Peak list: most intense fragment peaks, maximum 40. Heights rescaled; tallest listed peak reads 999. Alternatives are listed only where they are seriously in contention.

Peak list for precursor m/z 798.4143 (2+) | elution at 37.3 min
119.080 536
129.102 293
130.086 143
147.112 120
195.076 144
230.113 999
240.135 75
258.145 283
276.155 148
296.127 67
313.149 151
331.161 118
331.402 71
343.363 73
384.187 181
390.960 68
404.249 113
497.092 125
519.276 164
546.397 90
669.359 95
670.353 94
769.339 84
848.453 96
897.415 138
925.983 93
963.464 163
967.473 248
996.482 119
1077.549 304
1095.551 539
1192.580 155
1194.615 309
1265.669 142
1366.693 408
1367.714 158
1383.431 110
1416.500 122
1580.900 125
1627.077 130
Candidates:
1) TQTAVVVAIGDDKEK + a sodium ion in place of a proton (+21.982 Da) (site open) [90%]
Ions assigned: 129.10 y1-H2O | 130.09 y1-NH3 | 147.11 y1 | 230.11 b2 | 258.15 y2-H2O | 276.16 y2 | 313.15 b3-H2O | 331.16 b3 | 384.19 b4-H2O | 404.25 y3 | 519.28 y4 | 897.42 y8 | 996.48 y9 | 1077.55 b11 | 1095.55 y10 | 1192.58 b12 | 1194.62 y11 | 1265.67 y12 | 1366.69 y13

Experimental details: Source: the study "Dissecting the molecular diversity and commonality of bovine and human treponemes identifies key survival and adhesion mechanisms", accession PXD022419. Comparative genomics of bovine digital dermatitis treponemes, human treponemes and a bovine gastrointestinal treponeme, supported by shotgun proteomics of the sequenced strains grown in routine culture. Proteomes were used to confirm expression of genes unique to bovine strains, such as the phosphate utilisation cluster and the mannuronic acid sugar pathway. Sample conditions: material: cell pellet. The proteins were cleaved with trypsin. These spectra were measured on Q Exactive.